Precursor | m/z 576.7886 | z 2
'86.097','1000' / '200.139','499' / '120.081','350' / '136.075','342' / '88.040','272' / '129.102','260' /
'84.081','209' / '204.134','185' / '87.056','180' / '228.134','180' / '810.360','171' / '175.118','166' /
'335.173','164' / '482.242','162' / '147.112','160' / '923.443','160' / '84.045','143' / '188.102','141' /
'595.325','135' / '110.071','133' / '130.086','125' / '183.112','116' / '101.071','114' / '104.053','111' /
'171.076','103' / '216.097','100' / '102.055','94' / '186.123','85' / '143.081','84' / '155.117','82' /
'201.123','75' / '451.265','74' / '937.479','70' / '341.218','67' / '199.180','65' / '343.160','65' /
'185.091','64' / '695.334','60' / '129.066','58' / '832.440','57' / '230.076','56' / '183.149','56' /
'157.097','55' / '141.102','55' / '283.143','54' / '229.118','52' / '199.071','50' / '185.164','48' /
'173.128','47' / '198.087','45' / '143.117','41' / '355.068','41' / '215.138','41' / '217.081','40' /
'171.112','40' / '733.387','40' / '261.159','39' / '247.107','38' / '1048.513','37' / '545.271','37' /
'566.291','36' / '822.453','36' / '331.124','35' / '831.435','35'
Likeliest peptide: NTDNILFMGK
ID confidence: confident, 99%
Mods: none | Error: -1.6 ppm | Matched intensity: 52% | Neutral mass: 1151.563 Da
What each peak is:
imm. K-NH3: 84.081
imm. L/I: 86.097
a1: 87.056
imm. D: 88.040
imm. M: 104.053
imm. F: 120.081
y1-H2O: 129.102
y1-NH3: 130.086
y1: 147.112
y2-H2O: 186.123
a2: 188.102
b2-H2O: 198.087
b2-NH3: 199.071
y2: 204.134
b2: 216.097
b3: 331.124
y3: 335.173
internal NIL: 341.218
internal DNI: 343.160
y4: 482.242
y5: 595.325
y7: 822.453
y8: 937.479

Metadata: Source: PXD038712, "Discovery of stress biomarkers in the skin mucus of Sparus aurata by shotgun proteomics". The sample was taken from Sparus aurata. Protein cleavage by trypsin. The measurements were made on Q Exactive.